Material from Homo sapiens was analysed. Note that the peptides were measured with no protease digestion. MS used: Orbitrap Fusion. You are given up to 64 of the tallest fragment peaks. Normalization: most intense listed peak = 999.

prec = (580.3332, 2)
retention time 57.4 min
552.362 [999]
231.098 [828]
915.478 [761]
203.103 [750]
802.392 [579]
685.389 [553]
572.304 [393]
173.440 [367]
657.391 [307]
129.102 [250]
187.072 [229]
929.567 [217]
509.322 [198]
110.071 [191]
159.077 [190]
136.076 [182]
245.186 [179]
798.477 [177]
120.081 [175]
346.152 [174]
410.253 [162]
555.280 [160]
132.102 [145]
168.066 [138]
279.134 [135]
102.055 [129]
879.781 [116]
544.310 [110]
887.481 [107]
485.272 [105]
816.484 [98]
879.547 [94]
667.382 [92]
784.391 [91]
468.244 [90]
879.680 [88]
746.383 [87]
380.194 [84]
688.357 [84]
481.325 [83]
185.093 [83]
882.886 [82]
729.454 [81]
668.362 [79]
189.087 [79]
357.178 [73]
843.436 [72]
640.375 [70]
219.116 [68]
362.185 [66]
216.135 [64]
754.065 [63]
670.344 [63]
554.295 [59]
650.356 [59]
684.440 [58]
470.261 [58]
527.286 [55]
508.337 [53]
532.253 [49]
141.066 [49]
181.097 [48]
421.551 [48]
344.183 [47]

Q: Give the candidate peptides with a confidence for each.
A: TEISKENLLI
Chance of being right: 99%
Alternatives: none found

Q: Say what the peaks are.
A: 231.098 (b2+), 915.478 (b8+), 203.103 (a2+), 802.392 (b7+), 929.567 (y8+), 245.186 (y2+), 798.477 (y7-H2O+), 132.102 (y1+), 102.055 (imm(E)), 887.481 (a8+), 485.272 (KENL internal), 816.484 (y7+), 784.391 (b7-H2O+), 688.357 (b6+), 729.454 (y6+), 357.178 (ENL internal), 670.344 (b6-H2O+), 470.261 (ENLL internal), 344.183 (b3+)

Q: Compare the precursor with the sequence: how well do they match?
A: The deviation from the calculated m/z of 580.3321 is +1.9 ppm.

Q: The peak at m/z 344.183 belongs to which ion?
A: That's b3+ at m/z 344.183, in other words the first 3 residues (TEI), charge 1+.

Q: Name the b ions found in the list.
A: b2, b3, b6, b7 and b8.

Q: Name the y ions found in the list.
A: y1, y2, y6, y7 and y8.